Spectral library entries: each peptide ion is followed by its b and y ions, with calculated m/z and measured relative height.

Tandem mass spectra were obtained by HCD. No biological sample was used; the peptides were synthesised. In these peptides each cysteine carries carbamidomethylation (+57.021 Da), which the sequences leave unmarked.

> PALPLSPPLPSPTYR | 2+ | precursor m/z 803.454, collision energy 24
{169.097, 5093} = b2,
{175.119, 297} = y1,
{282.181, 6240} = b3,
{379.234, 883} = b4,
{492.318, 1407} = b5,
{514.282, 4270} = y9^2+,
{536.283, 385} = y4,
{557.798, 1117} = y10^2+,
{579.350, 6592} = b6,
{662.867, 6494} = y12^2+,
{676.403, 381} = b7,
{719.409, 2375} = y13^2+,
{720.367, 2185} = y6,
{886.540, 568} = b9,
{930.504, 1295} = y8,
{1027.557, 10000} = y9,
{1114.589, 2267} = y10,
{1227.673, 479} = y11,
{1324.726, 4807} = y12,
{1437.810, 223} = y13

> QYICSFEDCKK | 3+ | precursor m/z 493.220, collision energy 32
{147.113, 2076} = y1,
{218.123, 1346} = y3^2+,
{275.208, 1483} = y2,
{275.636, 639} = y4^2+,
{292.129, 681} = b2,
{340.158, 569} = y5^2+,
{405.213, 684} = b3,
{413.692, 1775} = y6^2+,
{435.238, 3755} = y3,
{457.208, 3813} = y7^2+,
{537.223, 10000} = y8^2+,
{550.265, 4724} = y4,
{565.244, 183} = b4,
{593.765, 2468} = y9^2+,
{652.276, 121} = b5,
{666.273, 322} = b10^2+,
{675.297, 269} = y10^2+,
{679.308, 7026} = y5,
{826.376, 3652} = y6,
{913.408, 3704} = y7,
{1073.439, 1361} = y8

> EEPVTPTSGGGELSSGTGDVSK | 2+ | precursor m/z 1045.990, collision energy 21
{259.092, 183} = b2,
{333.213, 257} = y3,
{356.145, 166} = b3,
{455.214, 402} = b4,
{505.262, 171} = y5,
{556.261, 1561} = b5,
{663.331, 170} = y7,
{750.363, 302} = y8,
{768.363, 1753} = y17^2+,
{818.887, 1556} = y18^2+,
{837.395, 286} = y9,
{841.394, 139} = b8,
{916.947, 10000} = y20^2+,
{950.479, 205} = y10,
{1141.501, 89} = b12,
{1250.586, 383} = y14,
{1254.585, 120} = b13,
{1337.618, 208} = y15,
{1438.666, 109} = y16,
{1535.718, 4299} = y17,
{1636.766, 927} = y18,
{1832.887, 111} = y20

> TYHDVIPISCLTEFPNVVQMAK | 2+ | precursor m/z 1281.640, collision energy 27
{402.177, 1261} = b3,
{477.249, 714} = y4,
{517.204, 1923} = b4,
{576.317, 581} = y5,
{616.273, 6660} = b5,
{729.357, 10000} = b6,
{886.482, 2162} = y8,
{939.493, 612} = b8,
{1033.550, 1541} = y9,
{1149.585, 2029} = y20^2+,
{1162.593, 667} = y10,
{1173.069, 579} = b20^2+,
{1263.640, 695} = y11,
{1623.787, 1019} = y14,
{1676.799, 579} = b14,
{1833.924, 6963} = y16,
{1947.008, 931} = y17

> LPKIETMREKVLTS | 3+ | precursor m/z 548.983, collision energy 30
{106.050, 4149} = y1,
{207.098, 2673} = y2,
{211.144, 2187} = b2,
{339.239, 1138} = b3,
{597.313, 1667} = y10^2+,
{653.855, 8625} = y11^2+,
{663.384, 3463} = b11^2+,
{717.903, 10000} = y12^2+,
{719.926, 2148} = b12^2+,
{766.429, 8050} = y13^2+,
{813.454, 910} = b7

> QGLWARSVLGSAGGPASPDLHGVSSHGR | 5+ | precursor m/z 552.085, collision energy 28
{175.119, 1539} = y1,
{186.087, 937} = b2,
{232.140, 463} = y2,
{299.171, 1311} = b3,
{350.180, 591} = y7^2+,
{387.863, 789} = y11^3+,
{416.874, 582} = y12^3+,
{418.710, 1871} = y8^2+,
{449.748, 718} = b8^2+,
{456.231, 660} = y4,
{472.904, 5571} = y14^3+,
{475.252, 2942} = y9^2+,
{491.911, 1337} = y15^3+,
{532.765, 812} = y10^2+,
{543.263, 3335} = y5,
{578.317, 2366} = b11^2+,
{581.292, 10000} = y11^2+,
{613.836, 630} = b12^2+,
{620.310, 514} = y20^3+,
{624.808, 6978} = y12^2+,
{642.332, 2156} = y6,
{642.346, 2156} = b13^2+,
{653.333, 1008} = y21^3+,
{660.326, 5308} = y13^2+,
{670.857, 1287} = b14^2+,
{699.353, 4878} = y7,
{708.853, 3650} = y14^2+,
{719.383, 649} = b15^2+,
{734.377, 626} = y23^3+,
{737.363, 1260} = y15^2+,
{765.874, 1317} = y16^2+,
{799.421, 722} = b7,
{836.412, 1598} = y8,
{1011.573, 583} = b9,
{1161.576, 603} = y11

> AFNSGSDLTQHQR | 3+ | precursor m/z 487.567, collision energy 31
{175.119, 7007} = y1,
{219.113, 4966} = b2,
{303.178, 5728} = y2,
{335.175, 1545} = y5^2+,
{391.717, 2018} = y6^2+,
{440.236, 7100} = y3,
{449.230, 2190} = y7^2+,
{492.746, 3506} = y8^2+,
{521.257, 5679} = y9^2+,
{564.773, 8276} = y10^2+,
{568.295, 5703} = y4,
{621.795, 7559} = y11^2+,
{669.343, 10000} = y5,
{695.329, 668} = y12^2+,
{782.427, 4399} = y6,
{897.454, 3584} = y7,
{984.486, 2847} = y8,
{1041.507, 2810} = y9